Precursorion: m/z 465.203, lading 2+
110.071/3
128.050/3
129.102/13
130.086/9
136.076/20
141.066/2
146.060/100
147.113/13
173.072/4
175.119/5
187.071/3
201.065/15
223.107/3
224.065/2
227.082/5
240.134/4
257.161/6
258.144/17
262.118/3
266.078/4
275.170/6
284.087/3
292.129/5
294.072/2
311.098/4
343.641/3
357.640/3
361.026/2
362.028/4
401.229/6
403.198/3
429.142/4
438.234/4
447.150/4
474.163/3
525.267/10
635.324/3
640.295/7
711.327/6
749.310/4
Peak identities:
  147.11 y_1 +K
  275.17 y_2 +Q
  438.23 y_3 +Y
  525.27 y_4 +S
  640.30 y_5 +D
  711.33 y_6 +A
  129.10 y_1-H2O
  130.09 y_1-NH3
  257.16 y_2-H2O
  258.14 y_2-NH3
  474.16 b_4-H2O
  262.12 a_2
  136.08 imm Y
Possible identities:
* W(diox)ADSYQK	0.90
Modifications: dioxidation on W1 | Calculated mass: 928.3927 Da | Intensity explained: 37% | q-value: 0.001 | Measured neutral mass: 928.391 Da

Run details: The protein sample was treated with trypsin for digestion. Spectra from Q Exactive, fragmentation method HCD.